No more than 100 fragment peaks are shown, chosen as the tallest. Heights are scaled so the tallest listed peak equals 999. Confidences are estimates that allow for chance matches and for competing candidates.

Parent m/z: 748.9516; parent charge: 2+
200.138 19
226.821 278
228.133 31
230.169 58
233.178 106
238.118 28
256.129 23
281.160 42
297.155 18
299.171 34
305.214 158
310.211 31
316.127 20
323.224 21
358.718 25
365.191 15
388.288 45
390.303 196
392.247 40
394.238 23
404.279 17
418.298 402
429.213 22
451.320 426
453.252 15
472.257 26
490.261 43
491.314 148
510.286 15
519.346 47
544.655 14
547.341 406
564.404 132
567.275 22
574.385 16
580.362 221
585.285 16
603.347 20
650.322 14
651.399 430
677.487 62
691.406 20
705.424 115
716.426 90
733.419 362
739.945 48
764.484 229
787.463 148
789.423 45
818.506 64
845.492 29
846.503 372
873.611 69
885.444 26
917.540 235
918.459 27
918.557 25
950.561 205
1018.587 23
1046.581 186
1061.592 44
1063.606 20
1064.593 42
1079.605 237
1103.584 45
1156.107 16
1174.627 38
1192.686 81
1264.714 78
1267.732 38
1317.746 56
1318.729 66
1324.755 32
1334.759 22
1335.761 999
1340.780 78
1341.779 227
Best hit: (tmtpro)-IEWLAEK(tmtpro)
How sure: tentative
Could also be: (tmtpro)-LEWLAEK(tmtpro) (tentative)
The sequence fits with Ile and with Leu.
Precursor neutral mass: 1495.889 Da
Fragment assignments, taking the likeliest candidate:
y1	451.320
y2	580.362
y3	651.399
y4	764.484
y5	950.561
y6	1079.605
b1	418.298
b2	547.341
b3	733.419
b4	846.503
b5	917.540
b6	1046.581
y6-H2O	1061.592
a1	390.303
a2	519.346
a3	705.424
a4	818.506
a6	1018.587
parent-H2O^2+	739.945
internal-EW	316.127
internal-EWL	429.213
cleaved tag	305.214
Apparently also in the isolation window: (tmtpro)-SVPQAPASLTDPVILK(tmtpro) (3+), giving b2 491.314, y2 564.404, y3 677.487, b4 716.426, b5 787.463, y5 873.611

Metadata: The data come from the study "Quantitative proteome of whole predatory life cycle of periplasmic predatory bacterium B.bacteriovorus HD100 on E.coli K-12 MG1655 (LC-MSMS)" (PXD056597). organism=Bdellovibrio bacteriovorus HD100. Experimental condition: strain: HD100 and K-12 MG1655; material: cell pellet; genotype: wild type; medium: Ca/HEPES buffer. Protein digestion was performed with trypsin. Analysis was carried out on Orbitrap Fusion Lumos.